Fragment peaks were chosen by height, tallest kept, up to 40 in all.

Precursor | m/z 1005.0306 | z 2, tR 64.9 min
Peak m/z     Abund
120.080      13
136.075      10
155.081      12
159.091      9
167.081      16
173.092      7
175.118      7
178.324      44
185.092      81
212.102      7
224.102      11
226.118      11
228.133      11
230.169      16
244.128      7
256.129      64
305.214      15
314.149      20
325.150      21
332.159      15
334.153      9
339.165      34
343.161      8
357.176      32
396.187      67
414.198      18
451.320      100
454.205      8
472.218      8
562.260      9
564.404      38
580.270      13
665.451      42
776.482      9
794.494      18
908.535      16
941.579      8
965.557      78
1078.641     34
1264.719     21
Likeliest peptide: (ac)-AAATGPSFWLGNETLK(tmtpro) (confidence 0.99)
PTMs: acetylation on the N-terminus and a TMTpro tag on K16; Species: Homo sapiens; Observed mass: 2008.047 Da; Residues whose order the peaks leave open: A1-A2, P6-F8
Ion assignments: y1 451.320 | y2 564.404 | y3 665.451 | y4 794.494 | y5 908.535 | y6 965.557 | y7 1078.641 | y8 1264.719 | b2 185.092 | b3 256.129 | b4 357.176 | b5 414.198 | y4-H2O 776.482 | b2-H2O 167.081 | b4-H2O 339.165 | b5-H2O 396.187 | b7-H2O 580.270 | a3 228.133 | internal GP 155.081 | internal AT 173.092 | internal AAT-H2O 226.118 | internal AAT 244.128 | internal PSF-H2O 314.149 | internal PSF 332.159 | internal FW 334.153 | internal TGPS 343.161 | imm. F 120.080 | imm. W 159.091 | whole tag 305.214

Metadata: Sampled organism(s): Homo sapiens. The sample: strain: SK-N-BE(2)C; material: cells; medium: DMEM with 10% fetal bovine serum; mixed conditions: Regorafenib vs DMSO vehicle, DHODH shRNA knockdown vs LacZ control; fraction: fraction 7. Cleavage enzyme: trypsin. MS/MS on Orbitrap Fusion Lumos, fragmentation by HCD.